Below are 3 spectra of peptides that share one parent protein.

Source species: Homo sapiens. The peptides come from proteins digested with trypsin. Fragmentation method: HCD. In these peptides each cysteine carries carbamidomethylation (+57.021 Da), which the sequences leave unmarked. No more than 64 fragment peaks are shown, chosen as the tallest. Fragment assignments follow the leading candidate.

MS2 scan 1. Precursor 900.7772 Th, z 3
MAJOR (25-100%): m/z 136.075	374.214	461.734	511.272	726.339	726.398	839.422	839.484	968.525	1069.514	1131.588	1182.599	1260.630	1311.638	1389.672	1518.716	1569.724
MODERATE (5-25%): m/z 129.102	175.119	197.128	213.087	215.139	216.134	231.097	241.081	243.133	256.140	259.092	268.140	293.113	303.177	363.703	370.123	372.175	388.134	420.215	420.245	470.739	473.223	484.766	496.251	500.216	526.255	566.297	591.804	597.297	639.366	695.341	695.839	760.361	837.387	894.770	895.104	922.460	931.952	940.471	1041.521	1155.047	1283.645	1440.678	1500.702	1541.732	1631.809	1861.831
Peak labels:
175.12: y1 +R
303.18: y2 +Q
374.21: y3 +A
511.27: y4 +H
256.14: y4^2
639.37: y5 +K
726.40: y6 +S
363.70: y6^2
839.48: y7 +I
420.25: y7^2
968.53: y8 +E
484.77: y8^2
1131.59: y9 +Y
566.30: y9^2
1260.63: y10 +E
1389.67: y11 +E
695.34: y11^2
1518.72: y12 +E
1631.81: y13 +I
268.14: b2 +[-17.0265]-QR
496.25: b4 +EV
597.30: b5 +T
726.34: b6 +E
839.42: b7 +I
420.22: b7^2
940.47: b8 +T
470.74: b8^2
1069.51: b9 +E
1182.60: b10 +I
591.80: b10^2
1311.64: b11 +E
1440.68: b12 +E
1569.72: b13 +E
1861.83: b15 +YE
1500.70: y12-H2O
922.46: b8-H2O
461.73: b8-H2O^2
526.26: b9-H2O^2
1155.05: b19-H2O^2
1041.52: a9
1283.65: a11
1541.73: a13
894.77: precursor-H2O^3
895.10: precursor-NH3^3
197.13: IT-H2O internal
213.09: TE-H2O internal
215.14: IT internal
216.13: SK internal
231.10: TE internal
241.08: EE-H2O internal
243.13: EI internal
259.09: EE internal
293.11: EY internal
370.12: EEE-H2O internal
372.18: EIE internal
388.13: EEE internal
473.22: EITE internal
136.08: Imm-Y
695.84: y11^2+i
Peptide call: [-17.0265]-QREVTEITEIEEEYEISKHAQR
Conf.: secure, 99%
Close rivals: none

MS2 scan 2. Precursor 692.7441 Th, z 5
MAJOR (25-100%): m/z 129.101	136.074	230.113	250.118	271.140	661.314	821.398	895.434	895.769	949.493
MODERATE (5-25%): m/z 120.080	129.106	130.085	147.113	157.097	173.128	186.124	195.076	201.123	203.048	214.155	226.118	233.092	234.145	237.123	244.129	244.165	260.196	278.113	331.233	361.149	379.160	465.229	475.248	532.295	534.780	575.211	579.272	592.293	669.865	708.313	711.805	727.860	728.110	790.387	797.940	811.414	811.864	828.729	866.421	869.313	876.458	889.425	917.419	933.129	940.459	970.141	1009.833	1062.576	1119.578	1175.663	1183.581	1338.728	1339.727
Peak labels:
147.11: y1 +K
234.15: y2 +S
465.23: y5 +SSG
579.27: y6 +N
708.31: y7 +E
821.40: y8 +L
949.49: y9 +K
475.25: y9^2
1062.58: y10 +L
1175.66: y11 +I
1338.73: y12 +Y
669.87: y12^2
797.94: y15^2 +AGK
532.30: y15^3
790.39: y21^3
828.73: y22^3 +D
866.42: y23^3 +I
895.43: y24^3 +S
933.13: y25^3 +L
157.10: b2 +GV
271.14: b3 +N
130.09: y1-NH3
129.10: a2
173.13: LS-CO internal
186.12: GK internal
201.12: LS internal
230.11: TQ internal
250.12: NY-CO internal
278.11: NY internal
361.15: NYT-H2O internal
379.16: NYT internal
136.07: Imm-Y
895.77: y24^3+i
1339.73: y12+i
Peptide call: GVNYTQLSIDNCDRNDAGKYILKLENSSGSK
Conf.: secure, 99%
Close rivals: none

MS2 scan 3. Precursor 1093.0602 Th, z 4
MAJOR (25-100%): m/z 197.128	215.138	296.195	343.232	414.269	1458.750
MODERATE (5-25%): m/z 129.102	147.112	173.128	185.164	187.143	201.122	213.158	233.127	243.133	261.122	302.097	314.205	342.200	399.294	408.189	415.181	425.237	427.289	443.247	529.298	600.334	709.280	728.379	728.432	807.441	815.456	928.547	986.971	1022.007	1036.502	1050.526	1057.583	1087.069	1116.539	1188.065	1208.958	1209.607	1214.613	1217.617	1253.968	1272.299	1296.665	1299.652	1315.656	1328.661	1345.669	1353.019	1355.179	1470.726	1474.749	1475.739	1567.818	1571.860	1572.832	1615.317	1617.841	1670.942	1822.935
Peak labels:
147.11: y1 +K
343.23: y3 +PV
414.27: y4 +A
529.30: y5 +D
600.33: y6 +A
728.43: y7 +K
815.46: y8 +S
928.55: y9 +I
1057.58: y10 +E
1217.62: y11 +C
1345.67: y12 +Q
1458.75: y13 +L
1571.86: y14 +I
1670.94: y15 +V
1296.67: y23^2
1474.75: y26^2 +LQD
1617.84: y29^2 +TGK
215.14: b2 +LT
314.21: b3 +V
427.29: b4 +L
728.38: b7 +EGD
1214.61: b32^3
129.10: y1-H2O
1328.66: y12-NH3
197.13: b2-H2O
296.20: b3-H2O
1567.82: b28-H2O^2
187.14: a2
399.29: a4
173.13: TV-CO internal
185.16: VL-CO internal
201.12: TV internal
213.16: VL internal
233.13: PY-CO internal
243.13: LE internal
261.12: PY internal
302.10: EGD internal
342.20: VLE internal
408.19: PYF internal
415.18: LEGD internal
443.25: TVLE internal
Peptide call: LTVLEGDPYFTGKLQDYTGVEKDEVILQCEISKADAPVK
Conf.: secure, 99%
Close rivals: none

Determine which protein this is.
Titin (TTN, Q8WZ42).